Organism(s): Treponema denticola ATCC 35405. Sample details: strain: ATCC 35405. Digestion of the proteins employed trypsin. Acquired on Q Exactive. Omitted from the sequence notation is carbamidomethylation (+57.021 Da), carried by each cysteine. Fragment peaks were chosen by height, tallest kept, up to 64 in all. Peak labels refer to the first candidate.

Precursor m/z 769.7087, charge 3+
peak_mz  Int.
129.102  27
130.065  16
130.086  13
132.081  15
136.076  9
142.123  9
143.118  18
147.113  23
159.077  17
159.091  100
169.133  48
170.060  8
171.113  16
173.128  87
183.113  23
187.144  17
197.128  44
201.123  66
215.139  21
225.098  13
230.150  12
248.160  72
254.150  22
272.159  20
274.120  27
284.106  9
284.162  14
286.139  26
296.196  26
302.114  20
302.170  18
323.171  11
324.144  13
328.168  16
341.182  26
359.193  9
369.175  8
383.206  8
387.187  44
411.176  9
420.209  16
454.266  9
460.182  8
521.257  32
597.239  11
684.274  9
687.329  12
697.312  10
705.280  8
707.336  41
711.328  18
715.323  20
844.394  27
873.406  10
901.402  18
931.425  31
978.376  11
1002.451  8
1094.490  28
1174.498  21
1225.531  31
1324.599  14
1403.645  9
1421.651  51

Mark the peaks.
147.113 → y1 +K
248.160 → y2 +T
420.209 → y4 +GD
521.257 → y5 +T
707.336 → y6 +W
844.394 → y7 +H
931.425 → y8 +S
1094.490 → y9 +Y
1225.531 → y10 +M
1324.599 → y11 +V
1421.651 → y12 +P
711.328 → y12++
201.123 → b2 +IS
129.102 → y1-H2O
130.086 → y1-NH3
230.150 → y2-H2O
1403.645 → y12-H2O
183.113 → b2-H2O
296.196 → b3-H2O
454.266 → b5-H2O
173.128 → a2
143.118 → internal-GL-CO
159.077 → internal-TG
169.133 → internal-PV-CO
171.113 → internal-GL
187.144 → internal-LT-CO
197.128 → internal-PV
215.139 → internal-LT
225.098 → internal-SH
254.150 → internal-LTG-H2O
272.159 → internal-LTG
274.120 → internal-DW-CO
284.162 → internal-SLT-H2O
286.139 → internal-GLD
302.114 → internal-DW
302.170 → internal-SLT
324.144 → internal-HW
328.168 → internal-PVM
359.193 → internal-SLTG
383.206 → internal-WPV
387.187 → internal-TGLD
411.176 → internal-SHW
460.182 → internal-WTGD
715.323 → internal-PVMYSH
136.076 → imm. Y
159.091 → imm. W

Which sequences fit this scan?
ISLTGLDWPVMYSHWTGDTK - secure

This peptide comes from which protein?
Peptide ABC transporter, peptide-binding protein OppA (oppA, Q73NT1), residues 445 to 464.

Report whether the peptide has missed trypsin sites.
None were missed.

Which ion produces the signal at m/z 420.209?
Assignment for m/z 420.209: y4, i.e. the last 4 residues (GDTK), charge 1+.

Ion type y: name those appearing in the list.
y1, y2, y4, y5, y6, y7, y8, y9, y10, y11 and y12.